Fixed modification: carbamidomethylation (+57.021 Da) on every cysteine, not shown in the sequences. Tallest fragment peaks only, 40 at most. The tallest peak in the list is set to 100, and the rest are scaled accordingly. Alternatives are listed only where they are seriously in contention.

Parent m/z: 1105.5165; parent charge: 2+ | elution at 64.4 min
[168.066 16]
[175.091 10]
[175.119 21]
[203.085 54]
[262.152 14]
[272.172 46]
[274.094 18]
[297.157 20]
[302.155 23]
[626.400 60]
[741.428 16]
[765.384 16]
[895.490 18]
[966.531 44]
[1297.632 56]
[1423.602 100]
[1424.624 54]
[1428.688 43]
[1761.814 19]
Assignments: 175.119 y1+ +R; 272.172 y2+ +P; 626.400 y6+; 741.428 y7+ +D; 895.490 y9+ +GP; 966.531 y10+ +A; 1297.632 y13+ +SED; 1428.688 y14+ +M; 1761.814 y17+ +GFE; 203.085 b2+ +MA; 302.155 b3+ +V; 175.091 a2+
Top hit: MAVFGFEMSEDAGPDGALLPR - secure, 99%
Modified residues: none; Calculated mass: 2209.0184 Da; Precursor error: +0.0 ppm; Matched intensity: 63%; Backbone bonds with an ion: 11 of 20; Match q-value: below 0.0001; From protein: Major vault protein (Mvp, Q9EQK5); Organism: Mus musculus; Measured neutral mass: 2209.018 Da; Stretches of unproven order: M1-A2, G5-E7, S9-D11, G13-P14, G16-L19

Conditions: Species: Mus musculus. Proteolytic enzyme: trypsin. Instrument: Q Exactive.